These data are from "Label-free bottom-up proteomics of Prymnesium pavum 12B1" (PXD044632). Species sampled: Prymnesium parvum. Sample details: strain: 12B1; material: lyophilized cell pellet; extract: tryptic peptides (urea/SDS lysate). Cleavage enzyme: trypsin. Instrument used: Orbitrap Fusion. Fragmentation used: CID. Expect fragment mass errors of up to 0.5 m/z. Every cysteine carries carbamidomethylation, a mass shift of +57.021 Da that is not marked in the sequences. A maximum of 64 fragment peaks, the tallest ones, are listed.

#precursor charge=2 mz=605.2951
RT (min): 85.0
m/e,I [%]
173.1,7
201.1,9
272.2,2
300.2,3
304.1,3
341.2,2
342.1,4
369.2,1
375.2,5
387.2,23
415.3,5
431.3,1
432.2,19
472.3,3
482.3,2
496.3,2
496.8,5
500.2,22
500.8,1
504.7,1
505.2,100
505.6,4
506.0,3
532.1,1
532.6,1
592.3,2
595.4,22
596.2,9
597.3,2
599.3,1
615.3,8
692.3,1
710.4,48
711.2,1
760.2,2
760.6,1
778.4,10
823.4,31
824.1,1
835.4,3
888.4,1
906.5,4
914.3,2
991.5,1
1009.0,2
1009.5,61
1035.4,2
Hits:
1. SIWLDYGAER | firm, 99%
Calculated mass: 1208.5826 Da | Mass error: -5.7 ppm | Intensity explained: 87% | Bond coverage: 8 of 9 | Protein match: Thioredoxin domain-containing protein (AB1Y20_000819, A0AB34K6I6) | Residues: 294-303 | Measured neutral mass: 1208.576 Da
Assignments: {"y8²⁺": 505.2, "y8": 1009.5, "y6": 710.4, "y7": 823.4, "b3": 387.2, "b4": 500.2, "y5": 595.4, "y4": 432.2, "b6": 778.4, "b2": 201.1, "b5": 615.3, "a2": 173.1, "y4-NH3": 415.3, "y3": 375.2, "b8": 906.5, "b7": 835.4, "y2": 304.1, "a4": 472.3, "b9": 1035.4, "y6 M+1": 711.2, "b8-H2O": 888.4}